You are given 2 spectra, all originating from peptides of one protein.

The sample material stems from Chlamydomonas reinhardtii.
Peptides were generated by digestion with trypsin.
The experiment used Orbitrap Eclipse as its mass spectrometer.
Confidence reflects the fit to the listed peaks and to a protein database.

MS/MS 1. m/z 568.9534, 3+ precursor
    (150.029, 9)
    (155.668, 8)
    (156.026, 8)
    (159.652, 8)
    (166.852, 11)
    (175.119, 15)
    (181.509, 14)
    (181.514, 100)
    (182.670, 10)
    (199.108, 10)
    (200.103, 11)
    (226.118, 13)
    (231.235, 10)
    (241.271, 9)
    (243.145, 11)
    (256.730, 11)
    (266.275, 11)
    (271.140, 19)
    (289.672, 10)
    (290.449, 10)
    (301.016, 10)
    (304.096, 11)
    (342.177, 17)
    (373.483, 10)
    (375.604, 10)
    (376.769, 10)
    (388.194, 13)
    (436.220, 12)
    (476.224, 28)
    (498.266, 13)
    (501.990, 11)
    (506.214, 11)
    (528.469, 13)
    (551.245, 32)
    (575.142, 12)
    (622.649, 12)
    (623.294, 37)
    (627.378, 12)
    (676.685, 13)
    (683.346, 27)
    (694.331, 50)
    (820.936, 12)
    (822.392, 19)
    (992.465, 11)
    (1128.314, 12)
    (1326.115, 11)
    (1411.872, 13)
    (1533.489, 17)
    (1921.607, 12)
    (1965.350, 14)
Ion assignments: y1 (175.119) | b3 (200.103) | a4 (243.145) | b4 (271.140) | y3 (476.224) | b6 (498.266) | y4 (623.294) | b8 (683.346) | y5 (694.331) | y6 (822.392)
Best match: AAGAVQGQLSQAFWDR - 99%

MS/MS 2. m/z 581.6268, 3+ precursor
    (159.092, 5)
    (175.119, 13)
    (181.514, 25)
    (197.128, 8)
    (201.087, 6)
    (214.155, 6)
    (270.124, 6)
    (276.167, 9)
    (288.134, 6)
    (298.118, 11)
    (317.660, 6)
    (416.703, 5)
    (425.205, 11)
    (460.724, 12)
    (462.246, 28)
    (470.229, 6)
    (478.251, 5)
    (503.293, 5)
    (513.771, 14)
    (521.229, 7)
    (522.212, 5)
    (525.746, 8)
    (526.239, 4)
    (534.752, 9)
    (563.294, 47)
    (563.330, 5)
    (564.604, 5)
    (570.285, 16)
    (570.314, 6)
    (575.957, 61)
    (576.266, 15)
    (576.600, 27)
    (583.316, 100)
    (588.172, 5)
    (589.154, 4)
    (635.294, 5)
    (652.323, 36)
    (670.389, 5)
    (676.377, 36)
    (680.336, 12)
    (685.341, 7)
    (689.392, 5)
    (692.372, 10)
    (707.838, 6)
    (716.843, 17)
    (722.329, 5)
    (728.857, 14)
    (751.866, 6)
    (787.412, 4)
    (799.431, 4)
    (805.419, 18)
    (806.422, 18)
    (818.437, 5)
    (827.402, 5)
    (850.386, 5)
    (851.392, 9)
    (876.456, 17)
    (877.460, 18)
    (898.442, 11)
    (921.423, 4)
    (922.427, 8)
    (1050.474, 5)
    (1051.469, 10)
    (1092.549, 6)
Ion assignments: immonium W (159.092) | y1 (175.119) | internal AE (201.087) | a2 (214.155) | b4²⁺ (270.124) | y2 (276.167) | internal TW (288.134) | b5-H2O²⁺ (317.660) | b7-H2O²⁺ (425.205) | b8-H2O²⁺ (460.724) | y3 (462.246) | b4-H2O (521.229) | b4-NH3 (522.212) | y4 (563.294) | b5-NH3 (635.294) | b5 (652.323) | y5 (676.377) | b6-NH3 (722.329) | y6-H2O (787.412) | y6 (805.419) | y6+i (806.422) | b7-NH3 (850.386) | y7 (876.456) | y7+i (877.460) | b8-NH3 (921.423) | b9-NH3 (1050.474)
Best match: QLC[Carbamidomethyl]HISQAELTWTR - 99%

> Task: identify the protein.
Uncharacterized protein (CHLRE_02g100950v5, A0A2K3E2A8).